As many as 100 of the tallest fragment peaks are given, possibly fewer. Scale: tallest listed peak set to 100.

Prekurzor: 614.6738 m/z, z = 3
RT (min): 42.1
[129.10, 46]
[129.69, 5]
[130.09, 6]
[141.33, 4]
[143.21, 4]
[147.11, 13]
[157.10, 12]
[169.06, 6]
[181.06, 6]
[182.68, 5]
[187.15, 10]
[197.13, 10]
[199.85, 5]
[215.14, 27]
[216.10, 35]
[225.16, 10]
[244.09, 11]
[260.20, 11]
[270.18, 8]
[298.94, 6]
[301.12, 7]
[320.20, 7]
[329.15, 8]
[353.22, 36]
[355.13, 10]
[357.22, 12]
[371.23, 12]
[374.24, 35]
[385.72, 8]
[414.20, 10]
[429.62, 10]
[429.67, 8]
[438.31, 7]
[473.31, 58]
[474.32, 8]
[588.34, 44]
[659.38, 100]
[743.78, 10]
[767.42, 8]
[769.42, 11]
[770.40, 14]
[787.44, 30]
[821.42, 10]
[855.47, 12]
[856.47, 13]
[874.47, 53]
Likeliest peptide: GVLTLQGDALSQADVNLK
Assignment confidence: secure
Chemical formula: C79H136N22O28
Matched intensity: 81%
From protein: Protein rogdi homolog (ROGDI, Q9GZN7)
Residues: 73-90
Species: Homo sapiens
Precursor neutral mass: 1841.000 Da
Assignments:
  129.10 a2+
  130.09 y1-NH3+
  147.11 y1+
  157.10 b2+
  187.15 int(LT-CO)
  197.13 int(LT-H2O)
  215.14 int(LT)
  216.10 int(SQ)
  244.09 int(GDA)
  260.20 y2+
  270.18 b3+
  301.12 int(QGD)
  329.15 int(DVN)
  353.22 b4-H2O+
  357.22 y3-NH3+
  371.23 b4+
  374.24 y3+
  414.20 int(LQGD)
  473.31 y4+
  588.34 y5+
  659.38 y6+
  769.42 y7-H2O+
  770.40 y7-NH3+
  787.44 y7+
  856.47 y8-H2O+
  874.47 y8+

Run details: Species: Homo sapiens. Proteins were digested with trypsin. The method of fragmentation was HCD.